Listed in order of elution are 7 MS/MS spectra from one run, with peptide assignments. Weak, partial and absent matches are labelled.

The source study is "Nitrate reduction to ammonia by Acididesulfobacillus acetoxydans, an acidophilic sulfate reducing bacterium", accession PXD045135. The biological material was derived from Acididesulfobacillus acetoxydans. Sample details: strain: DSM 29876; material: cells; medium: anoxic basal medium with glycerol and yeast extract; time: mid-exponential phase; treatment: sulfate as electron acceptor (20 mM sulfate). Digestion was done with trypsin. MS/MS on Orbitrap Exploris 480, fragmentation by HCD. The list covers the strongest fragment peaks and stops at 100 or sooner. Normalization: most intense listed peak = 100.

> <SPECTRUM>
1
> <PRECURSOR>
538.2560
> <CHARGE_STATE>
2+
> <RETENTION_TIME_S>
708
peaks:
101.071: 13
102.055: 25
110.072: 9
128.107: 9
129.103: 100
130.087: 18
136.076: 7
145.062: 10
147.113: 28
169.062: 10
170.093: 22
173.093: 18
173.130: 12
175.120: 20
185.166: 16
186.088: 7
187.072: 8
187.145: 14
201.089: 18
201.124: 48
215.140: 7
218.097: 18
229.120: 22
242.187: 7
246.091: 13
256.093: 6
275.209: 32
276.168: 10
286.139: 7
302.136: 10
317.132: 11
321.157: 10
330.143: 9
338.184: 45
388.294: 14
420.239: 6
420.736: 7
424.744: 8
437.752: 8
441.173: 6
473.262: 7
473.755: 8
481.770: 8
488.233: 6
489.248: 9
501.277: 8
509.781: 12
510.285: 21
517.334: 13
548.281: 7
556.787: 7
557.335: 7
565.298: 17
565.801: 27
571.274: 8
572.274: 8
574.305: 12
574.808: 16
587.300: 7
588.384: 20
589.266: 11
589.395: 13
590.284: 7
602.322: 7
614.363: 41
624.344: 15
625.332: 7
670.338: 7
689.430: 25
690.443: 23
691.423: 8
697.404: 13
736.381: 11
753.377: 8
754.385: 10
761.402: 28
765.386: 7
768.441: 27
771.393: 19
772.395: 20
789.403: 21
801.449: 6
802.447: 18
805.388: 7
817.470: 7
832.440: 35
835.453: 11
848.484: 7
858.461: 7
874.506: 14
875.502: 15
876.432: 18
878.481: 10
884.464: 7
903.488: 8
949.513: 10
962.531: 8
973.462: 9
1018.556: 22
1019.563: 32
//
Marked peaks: nothing assigned
Suggested sequence: unidentified
Part of the spectrum fits: VTKEETTIVEGSGQTAEIKK/4 at m/z 537.79, with 147.113 [y1], 201.124 [b2], 275.209 [y2], 388.294 [y3], 517.334 [y4], 587.300 [b5], 789.403 [b7], 1018.556 [y10]

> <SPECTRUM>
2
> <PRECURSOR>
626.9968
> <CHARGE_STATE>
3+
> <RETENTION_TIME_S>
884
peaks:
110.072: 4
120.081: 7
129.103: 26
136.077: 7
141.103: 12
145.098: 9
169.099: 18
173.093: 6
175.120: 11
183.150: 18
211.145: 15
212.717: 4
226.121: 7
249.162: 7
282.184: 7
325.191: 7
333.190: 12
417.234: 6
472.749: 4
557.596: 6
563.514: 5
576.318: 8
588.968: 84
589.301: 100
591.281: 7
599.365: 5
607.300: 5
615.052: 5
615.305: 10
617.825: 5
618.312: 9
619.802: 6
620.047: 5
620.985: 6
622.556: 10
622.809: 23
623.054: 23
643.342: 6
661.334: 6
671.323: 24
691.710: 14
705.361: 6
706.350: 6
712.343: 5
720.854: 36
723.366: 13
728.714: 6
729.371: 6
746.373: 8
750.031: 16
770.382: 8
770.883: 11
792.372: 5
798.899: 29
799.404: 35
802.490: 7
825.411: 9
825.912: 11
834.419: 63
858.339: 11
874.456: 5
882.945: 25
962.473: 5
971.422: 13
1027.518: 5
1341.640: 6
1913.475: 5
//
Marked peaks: nothing assigned
Suggested sequence: not identified

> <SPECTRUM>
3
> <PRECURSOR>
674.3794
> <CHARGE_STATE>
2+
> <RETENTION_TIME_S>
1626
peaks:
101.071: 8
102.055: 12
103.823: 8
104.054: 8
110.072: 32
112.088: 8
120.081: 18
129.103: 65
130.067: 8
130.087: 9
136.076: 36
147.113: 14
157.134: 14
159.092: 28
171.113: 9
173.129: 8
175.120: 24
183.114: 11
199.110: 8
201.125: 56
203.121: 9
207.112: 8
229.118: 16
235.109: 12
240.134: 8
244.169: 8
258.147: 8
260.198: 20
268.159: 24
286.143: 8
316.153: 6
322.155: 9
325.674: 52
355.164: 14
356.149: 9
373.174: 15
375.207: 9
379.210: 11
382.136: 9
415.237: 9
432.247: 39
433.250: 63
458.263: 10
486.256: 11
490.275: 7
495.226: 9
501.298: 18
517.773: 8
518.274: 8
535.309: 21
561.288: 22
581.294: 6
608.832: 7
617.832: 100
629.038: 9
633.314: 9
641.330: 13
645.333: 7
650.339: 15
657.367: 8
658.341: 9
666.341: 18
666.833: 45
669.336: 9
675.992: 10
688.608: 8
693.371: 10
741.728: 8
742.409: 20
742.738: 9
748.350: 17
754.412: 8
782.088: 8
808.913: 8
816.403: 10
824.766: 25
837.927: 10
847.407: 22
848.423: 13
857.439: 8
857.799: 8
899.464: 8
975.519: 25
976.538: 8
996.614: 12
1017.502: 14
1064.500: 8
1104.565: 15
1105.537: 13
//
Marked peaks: nothing assigned
Suggested sequence: no reliable match

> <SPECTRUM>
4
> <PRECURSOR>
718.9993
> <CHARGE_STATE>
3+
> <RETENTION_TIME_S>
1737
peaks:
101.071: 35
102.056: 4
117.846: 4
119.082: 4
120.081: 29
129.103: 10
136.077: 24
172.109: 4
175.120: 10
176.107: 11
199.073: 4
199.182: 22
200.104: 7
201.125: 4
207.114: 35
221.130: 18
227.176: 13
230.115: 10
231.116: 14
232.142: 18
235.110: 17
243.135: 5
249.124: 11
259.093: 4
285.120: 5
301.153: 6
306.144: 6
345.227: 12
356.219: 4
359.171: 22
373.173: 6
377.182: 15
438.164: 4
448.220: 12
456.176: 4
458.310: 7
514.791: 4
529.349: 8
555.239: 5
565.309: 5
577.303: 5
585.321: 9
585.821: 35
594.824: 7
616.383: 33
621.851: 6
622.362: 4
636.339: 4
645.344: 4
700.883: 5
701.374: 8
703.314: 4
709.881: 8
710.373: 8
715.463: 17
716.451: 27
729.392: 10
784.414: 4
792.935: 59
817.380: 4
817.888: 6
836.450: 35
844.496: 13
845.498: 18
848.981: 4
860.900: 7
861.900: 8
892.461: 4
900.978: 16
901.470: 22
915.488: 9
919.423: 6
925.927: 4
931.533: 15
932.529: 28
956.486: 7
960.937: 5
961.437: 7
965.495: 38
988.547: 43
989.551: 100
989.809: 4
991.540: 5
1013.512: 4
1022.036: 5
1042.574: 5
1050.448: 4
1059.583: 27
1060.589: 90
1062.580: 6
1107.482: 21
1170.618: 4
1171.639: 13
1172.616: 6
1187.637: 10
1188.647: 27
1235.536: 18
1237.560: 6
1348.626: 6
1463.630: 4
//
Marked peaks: nothing assigned
Suggested sequence: unknown

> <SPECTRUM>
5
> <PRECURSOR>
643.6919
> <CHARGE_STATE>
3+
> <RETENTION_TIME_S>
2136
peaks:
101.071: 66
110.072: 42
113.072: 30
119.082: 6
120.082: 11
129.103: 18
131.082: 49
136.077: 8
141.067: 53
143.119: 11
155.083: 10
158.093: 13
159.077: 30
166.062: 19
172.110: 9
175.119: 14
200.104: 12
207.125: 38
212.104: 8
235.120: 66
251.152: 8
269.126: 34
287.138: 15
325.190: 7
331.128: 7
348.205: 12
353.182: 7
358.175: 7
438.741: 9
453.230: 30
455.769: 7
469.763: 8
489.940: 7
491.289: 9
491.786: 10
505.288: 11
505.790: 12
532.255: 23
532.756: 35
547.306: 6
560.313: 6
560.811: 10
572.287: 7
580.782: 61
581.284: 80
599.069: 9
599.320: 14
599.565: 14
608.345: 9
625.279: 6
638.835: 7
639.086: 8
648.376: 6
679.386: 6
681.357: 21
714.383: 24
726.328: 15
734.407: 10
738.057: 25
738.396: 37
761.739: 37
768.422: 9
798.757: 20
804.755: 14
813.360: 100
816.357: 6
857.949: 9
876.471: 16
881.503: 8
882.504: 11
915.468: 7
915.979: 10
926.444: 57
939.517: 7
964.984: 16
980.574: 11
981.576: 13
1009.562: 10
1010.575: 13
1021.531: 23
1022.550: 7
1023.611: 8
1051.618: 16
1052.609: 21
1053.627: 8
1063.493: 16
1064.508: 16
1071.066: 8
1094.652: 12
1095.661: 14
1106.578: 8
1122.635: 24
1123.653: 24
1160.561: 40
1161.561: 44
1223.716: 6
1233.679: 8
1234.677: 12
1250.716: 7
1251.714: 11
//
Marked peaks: nothing assigned
Suggested sequence: not identified
Part of the spectrum fits: GTQAAVLVDRFHIPHISTGDMFR/4 at m/z 642.84, with 159.077 [b2], 175.119 [y1], 453.230 [y3], 625.279 [y5], 726.328 [y6], 813.360 [y7], 926.444 [y8], 1063.493 [y9]

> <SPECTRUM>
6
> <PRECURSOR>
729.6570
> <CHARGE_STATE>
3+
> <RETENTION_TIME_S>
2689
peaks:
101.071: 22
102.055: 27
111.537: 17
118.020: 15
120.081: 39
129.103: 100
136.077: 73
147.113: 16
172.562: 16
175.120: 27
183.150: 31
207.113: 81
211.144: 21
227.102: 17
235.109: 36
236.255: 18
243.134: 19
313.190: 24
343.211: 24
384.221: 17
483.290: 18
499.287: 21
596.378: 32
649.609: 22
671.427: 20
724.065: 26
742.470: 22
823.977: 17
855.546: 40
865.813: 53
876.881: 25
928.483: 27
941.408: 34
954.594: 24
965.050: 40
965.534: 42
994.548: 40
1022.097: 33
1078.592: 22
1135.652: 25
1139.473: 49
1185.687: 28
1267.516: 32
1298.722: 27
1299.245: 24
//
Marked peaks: nothing assigned
Suggested sequence: no peptide assigned

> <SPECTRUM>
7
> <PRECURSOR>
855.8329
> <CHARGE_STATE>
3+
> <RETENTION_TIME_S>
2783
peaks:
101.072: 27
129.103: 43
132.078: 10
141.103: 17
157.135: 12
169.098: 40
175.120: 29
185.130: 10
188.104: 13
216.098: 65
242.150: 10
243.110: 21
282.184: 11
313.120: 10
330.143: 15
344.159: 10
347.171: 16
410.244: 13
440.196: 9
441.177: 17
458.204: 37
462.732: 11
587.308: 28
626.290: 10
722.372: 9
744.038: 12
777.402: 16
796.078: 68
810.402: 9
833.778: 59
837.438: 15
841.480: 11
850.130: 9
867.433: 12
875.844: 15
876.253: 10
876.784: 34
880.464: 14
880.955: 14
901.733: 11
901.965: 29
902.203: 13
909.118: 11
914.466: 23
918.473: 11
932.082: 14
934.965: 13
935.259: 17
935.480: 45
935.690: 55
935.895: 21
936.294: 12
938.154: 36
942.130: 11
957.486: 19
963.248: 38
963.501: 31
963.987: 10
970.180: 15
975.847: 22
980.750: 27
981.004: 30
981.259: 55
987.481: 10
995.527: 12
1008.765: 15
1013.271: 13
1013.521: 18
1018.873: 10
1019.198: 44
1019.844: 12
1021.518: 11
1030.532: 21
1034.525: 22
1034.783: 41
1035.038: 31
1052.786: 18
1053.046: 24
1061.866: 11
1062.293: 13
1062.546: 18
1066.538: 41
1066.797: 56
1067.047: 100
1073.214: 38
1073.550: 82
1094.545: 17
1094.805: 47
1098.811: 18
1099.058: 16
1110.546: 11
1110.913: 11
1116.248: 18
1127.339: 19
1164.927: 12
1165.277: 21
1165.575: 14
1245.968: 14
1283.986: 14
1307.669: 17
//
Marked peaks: nothing assigned
Suggested sequence: no peptide assigned